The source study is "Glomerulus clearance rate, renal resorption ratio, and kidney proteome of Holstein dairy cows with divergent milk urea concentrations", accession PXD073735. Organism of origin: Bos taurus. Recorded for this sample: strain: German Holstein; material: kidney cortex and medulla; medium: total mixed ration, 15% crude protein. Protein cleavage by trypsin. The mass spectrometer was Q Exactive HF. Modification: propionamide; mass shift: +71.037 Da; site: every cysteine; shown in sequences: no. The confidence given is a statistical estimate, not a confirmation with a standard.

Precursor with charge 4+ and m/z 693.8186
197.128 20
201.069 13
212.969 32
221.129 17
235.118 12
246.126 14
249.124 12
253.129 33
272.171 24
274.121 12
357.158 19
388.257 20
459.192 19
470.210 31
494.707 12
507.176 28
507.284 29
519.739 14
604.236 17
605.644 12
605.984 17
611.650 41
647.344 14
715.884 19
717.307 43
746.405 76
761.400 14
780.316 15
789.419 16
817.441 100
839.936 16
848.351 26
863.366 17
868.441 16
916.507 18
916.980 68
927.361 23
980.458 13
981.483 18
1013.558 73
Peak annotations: PV internal at 197.128; CV-CO internal at 246.126; CV internal at 274.121; y4 at 388.257; b4 at 507.176; y11++ at 507.284; b5 at 604.236; b6 at 717.307; y8 at 746.405; y9 at 817.441; b7 at 848.351; y10 at 916.507; y11 at 1013.558
Assignment: M[+15.9949]TEEPLMCAYCVTEPVAGSDVAGIK
Posterior probability: 0.90
Mods: oxidation on M1; Error: -2.6 ppm; Intensity explained: 46%; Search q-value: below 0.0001; Source protein: Medium-chain specific acyl-CoA dehydrogenase, mitochondrial (ACADM, Q3SZB4); Protein positions: 149-173; Taxon: Bos taurus